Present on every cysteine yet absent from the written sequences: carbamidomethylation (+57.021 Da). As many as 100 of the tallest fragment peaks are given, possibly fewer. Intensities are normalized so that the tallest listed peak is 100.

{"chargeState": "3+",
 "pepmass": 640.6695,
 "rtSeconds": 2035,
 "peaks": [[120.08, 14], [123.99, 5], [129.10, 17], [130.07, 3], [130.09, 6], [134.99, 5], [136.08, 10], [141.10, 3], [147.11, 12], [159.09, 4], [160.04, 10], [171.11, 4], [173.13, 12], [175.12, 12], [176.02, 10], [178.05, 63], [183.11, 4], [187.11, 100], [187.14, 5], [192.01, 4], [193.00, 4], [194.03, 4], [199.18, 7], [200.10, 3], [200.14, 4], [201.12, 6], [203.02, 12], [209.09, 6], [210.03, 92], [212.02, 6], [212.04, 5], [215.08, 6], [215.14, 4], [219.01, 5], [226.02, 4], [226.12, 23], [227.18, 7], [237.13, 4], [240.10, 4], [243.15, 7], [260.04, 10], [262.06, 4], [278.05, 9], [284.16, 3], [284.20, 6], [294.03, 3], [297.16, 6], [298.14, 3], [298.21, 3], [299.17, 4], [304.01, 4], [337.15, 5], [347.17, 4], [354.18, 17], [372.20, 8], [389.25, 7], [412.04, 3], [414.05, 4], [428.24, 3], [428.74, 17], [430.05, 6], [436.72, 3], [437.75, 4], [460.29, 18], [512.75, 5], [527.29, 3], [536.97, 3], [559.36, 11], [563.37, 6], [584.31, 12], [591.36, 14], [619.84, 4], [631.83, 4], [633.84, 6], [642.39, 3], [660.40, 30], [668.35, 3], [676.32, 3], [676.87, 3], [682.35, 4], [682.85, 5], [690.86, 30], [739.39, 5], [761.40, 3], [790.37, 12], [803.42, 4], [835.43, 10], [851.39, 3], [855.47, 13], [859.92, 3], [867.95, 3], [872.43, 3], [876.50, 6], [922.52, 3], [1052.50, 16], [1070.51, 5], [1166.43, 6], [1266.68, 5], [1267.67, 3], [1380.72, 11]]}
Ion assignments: 187.11 y2 +PA; 171.11 b2 +IG; 284.20 b3 +L; 591.36 b6 +LGH; 922.52 b9 +PPH; 527.29 b10^2 +M; 584.31 b11^2 +N; 1266.68 b12 +V; 633.84 b12^2; 1380.72 b13 +N; 690.86 b13^2; 739.39 b14^2 +P; 803.42 b15^2 +Q; 297.16 y3-H2O; 298.14 y3-NH3; 682.35 b13-NH3^2; 563.37 a6; 354.18 internal-PQQ; 676.32 internal-PPHMNV; 682.85 b13-NH3^2 isotope
Possible peptides:
#1 IGLLGHPPHMNVNPQQPA	0.99
PTMs: none
Elemental formula: C85H134N26O23S
Calculated mass: 1918.9836 Da
Error: +1.6 ppm
Backbone bonds with an ion: 11 of 17
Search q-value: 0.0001
Organism: Homo sapiens
Precursor neutral mass: 1918.987 Da

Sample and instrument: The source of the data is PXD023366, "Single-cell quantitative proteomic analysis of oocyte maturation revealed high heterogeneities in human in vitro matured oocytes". Sample organism: Homo sapiens. Enzyme used for proteolysis: trypsin. How were the spectra acquired? On Q Exactive HF, using HCD.